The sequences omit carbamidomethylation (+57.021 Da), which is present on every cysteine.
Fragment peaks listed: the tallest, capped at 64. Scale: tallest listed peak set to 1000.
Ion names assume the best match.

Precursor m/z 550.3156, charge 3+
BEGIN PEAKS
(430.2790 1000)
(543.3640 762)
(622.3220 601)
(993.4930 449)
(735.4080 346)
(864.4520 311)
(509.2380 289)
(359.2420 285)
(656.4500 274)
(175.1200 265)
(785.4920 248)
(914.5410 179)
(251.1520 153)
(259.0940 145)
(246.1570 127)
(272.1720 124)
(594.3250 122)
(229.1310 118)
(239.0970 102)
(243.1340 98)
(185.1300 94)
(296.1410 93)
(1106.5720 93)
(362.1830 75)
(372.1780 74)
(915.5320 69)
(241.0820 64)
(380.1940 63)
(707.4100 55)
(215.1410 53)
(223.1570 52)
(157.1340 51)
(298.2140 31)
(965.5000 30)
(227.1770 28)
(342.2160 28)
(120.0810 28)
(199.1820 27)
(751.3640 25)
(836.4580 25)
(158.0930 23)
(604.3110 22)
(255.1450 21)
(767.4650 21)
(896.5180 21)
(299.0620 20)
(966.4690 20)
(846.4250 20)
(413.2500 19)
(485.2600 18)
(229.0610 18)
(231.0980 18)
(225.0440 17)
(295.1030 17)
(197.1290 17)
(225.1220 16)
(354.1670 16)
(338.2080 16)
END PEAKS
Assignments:
* 175.1200 = y1 +R
* 246.1570 = y2 +A
* 359.2420 = y3 +I
* 430.2790 = y4 +A
* 543.3640 = y5 +I
* 656.4500 = y6 +L
* 785.4920 = y7 +E
* 914.5410 = y8 +E
* 251.1520 = b2 +HL
* 380.1940 = b3 +E
* 509.2380 = b4 +E
* 622.3220 = b5 +L
* 735.4080 = b6 +L
* 864.4520 = b7 +E
* 993.4930 = b8 +E
* 1106.5720 = b9 +L
* 158.0930 = y1-NH3
* 229.1310 = y2-NH3
* 342.2160 = y3-NH3
* 413.2500 = y4-NH3
* 896.5180 = y8-H2O
* 362.1830 = b3-H2O
* 604.3110 = b5-H2O
* 223.1570 = a2
* 594.3250 = a5
* 707.4100 = a6
* 836.4580 = a7
* 965.5000 = a8
* 157.1340 = IA-CO internal
* 185.1300 = IA internal
* 199.1820 = LL-CO internal
* 215.1410 = LE-CO internal
* 227.1770 = LL internal
* 231.0980 = EE-CO internal
* 241.0820 = EE-H2O internal
* 243.1340 = LE internal
* 259.0940 = EE internal
* 298.2140 = LIA internal
* 354.1670 = LEE-H2O internal
* 372.1780 = LEE internal
* 485.2600 = LEEL internal
First choice: HLEELLEELIAIAR (near certain, 99%)
Modified residues: none
Elemental formula: C74H125N19O23
Monoisotopic mass: 1647.9196 Da
Share of listed intensity explained: 91%
Cleavages seen: 12 of 13
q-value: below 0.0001
Species: Arabidopsis thaliana
Observed mass: 1647.925 Da

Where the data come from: Sample source (organism): Arabidopsis thaliana. Sample conditions: strain: Col-0; genotype: wild type; material: seedlings (cotyledons); treatment: none (no lincomycin); time: 6 days after sowing; extract: soluble protein fraction. Proteins were digested with trypsin. For these measurements the instrument was Q Exactive.